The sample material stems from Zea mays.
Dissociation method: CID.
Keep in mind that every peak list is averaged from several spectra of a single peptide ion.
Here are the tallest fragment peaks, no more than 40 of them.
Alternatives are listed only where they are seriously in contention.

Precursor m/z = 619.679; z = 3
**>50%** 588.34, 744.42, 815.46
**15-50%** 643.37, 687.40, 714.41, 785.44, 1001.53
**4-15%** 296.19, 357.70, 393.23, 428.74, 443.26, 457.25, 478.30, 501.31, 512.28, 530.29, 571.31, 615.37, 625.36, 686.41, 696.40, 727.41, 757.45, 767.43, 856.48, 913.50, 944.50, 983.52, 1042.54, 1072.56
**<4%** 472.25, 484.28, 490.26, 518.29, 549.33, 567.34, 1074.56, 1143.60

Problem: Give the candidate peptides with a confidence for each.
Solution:
1) PVVFSLAAAGEAGVSNVLR, high, 99%

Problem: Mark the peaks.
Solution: y4 at 501.31, y5 at 588.34, y6 at 687.40, y7 at 744.42, y8 at 815.46, y9 at 944.50, y10 at 1001.53, y11 at 1072.56, y12 at 1143.60, b3 at 296.19, b4 at 443.26, b5 at 530.29, b6 at 643.37, b7 at 714.41, b8 at 785.44, b9 at 856.48, b10 at 913.50, b11 at 1042.54, y4-NH3 at 484.28, y5-NH3 at 571.31, y10-H2O at 983.52, b5-H2O at 512.28, b6-H2O at 625.36, b7-H2O at 696.40, b8-H2O at 767.43, a6 at 615.37, a7 at 686.41, a8 at 757.45

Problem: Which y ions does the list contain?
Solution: y4, y5, y6, y7, y8, y9, y10, y11 and y12.

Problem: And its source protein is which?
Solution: Glycolate oxidase 1 (GO1, A0A3L6E0R4), residues 311 to 329.